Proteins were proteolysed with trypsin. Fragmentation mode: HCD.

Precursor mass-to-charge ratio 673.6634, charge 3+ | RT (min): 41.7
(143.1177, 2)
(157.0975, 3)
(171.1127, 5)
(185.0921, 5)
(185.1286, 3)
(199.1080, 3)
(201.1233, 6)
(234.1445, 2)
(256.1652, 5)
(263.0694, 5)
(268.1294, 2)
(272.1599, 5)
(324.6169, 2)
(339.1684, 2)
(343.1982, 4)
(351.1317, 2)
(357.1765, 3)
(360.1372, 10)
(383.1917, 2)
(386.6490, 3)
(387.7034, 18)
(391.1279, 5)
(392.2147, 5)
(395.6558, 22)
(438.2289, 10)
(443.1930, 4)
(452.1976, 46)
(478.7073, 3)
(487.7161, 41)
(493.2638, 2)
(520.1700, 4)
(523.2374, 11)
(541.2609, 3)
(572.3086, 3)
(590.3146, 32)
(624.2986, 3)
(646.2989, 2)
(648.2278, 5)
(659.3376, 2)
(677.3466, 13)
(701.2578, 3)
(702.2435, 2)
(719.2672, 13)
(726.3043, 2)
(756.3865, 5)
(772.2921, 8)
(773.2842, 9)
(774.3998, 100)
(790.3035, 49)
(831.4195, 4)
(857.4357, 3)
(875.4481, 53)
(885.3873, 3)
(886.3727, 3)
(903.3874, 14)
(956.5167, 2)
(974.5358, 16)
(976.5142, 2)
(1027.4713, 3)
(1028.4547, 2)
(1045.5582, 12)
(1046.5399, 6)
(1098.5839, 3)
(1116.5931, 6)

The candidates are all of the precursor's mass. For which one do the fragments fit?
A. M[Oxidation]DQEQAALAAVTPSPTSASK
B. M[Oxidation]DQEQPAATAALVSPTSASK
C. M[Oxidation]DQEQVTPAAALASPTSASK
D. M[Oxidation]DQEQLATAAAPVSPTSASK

A, that is, M[Oxidation]DQEQAALAAVTPSPTSASK. Matches among the b and y ions: 18 for A, 9 for B, 9 for C and 9 for D.

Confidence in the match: 99%
Ion assignments: internal AV-CO 143.1177, internal PS-CO 157.0975, internal AV 171.1127, internal PS 185.0921, internal AL 185.1286, internal TP 199.1080, internal VT 201.1233, y2 234.1445, internal AAL 256.1652, b2 263.0694, internal AVT 272.1599, internal AAVT 343.1982, internal PTSA 357.1765, internal TPSP 383.1917, y8(2+) 387.7034, b3 391.1279, y4 392.2147, y9(2+) 438.2289, y5 493.2638, b4 520.1700, internal PSPTSA 541.2609, y6-H2O 572.3086, y6 590.3146, b5 648.2278, y7-H2O 659.3376, y7 677.3466, b6-H2O 701.2578, b6-NH3 702.2435, b6 719.2672, b7-CH4SO 726.3043, y8-H2O 756.3865, b7-H2O 772.2921, b7-NH3 773.2842, y8 774.3998, b7 790.3035, y9-H2O 857.4357, y9 875.4481, b8 903.3874, y11 1045.5582, y12-H2O 1098.5839, y12 1116.5931